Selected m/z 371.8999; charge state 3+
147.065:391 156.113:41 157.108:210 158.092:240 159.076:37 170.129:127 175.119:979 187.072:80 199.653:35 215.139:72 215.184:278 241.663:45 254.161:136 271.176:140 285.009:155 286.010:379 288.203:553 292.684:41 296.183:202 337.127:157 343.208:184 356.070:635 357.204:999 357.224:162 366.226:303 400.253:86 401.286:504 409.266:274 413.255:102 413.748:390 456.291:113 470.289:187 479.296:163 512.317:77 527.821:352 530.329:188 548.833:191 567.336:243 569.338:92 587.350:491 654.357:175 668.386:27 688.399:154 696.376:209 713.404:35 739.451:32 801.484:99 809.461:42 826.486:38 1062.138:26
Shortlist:
1) RRLTGEILR [99%]
Calculated mass: 1112.6778 Da; Precursor error: +0.0 ppm; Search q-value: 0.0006; Measured neutral mass: 1112.678 Da
Annotated peaks:
m/z 157.108: b2^2
m/z 158.092: y1-NH3
m/z 159.076: int TG
m/z 175.119: y1
m/z 187.072: int GE
m/z 215.139: int LT
m/z 271.176: y2-NH3
m/z 288.203: y2
m/z 292.684: b5^2
m/z 296.183: b2-NH3
m/z 357.204: b6^2
m/z 366.226: precursor-NH3^3
m/z 401.286: y3
m/z 409.266: b3-NH3
m/z 413.748: b7^2
m/z 470.289: b8^2
m/z 479.296: y8^2
m/z 512.317: y4-H2O
m/z 530.329: y4
m/z 567.336: b5-NH3
m/z 569.338: y5-H2O
m/z 587.350: y5
m/z 688.399: y6
m/z 696.376: b6-NH3
m/z 713.404: b6
m/z 801.484: y7
m/z 809.461: b7-NH3
m/z 826.486: b7

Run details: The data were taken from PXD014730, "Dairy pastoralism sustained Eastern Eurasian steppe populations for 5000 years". Ancient dental calculus from individuals at archaeological sites in the Eastern Eurasian steppe was analysed by shotgun proteomics to detect dietary milk proteins. The aim was to date the onset of ruminant and horse dairying across about 5000 years. Recorded for this sample: organism: Homo sapiens (ancient); material: dental calculus; extract: demineralized, SP3 protein extraction. Protease: trypsin. Spectra were acquired on Q Exactive.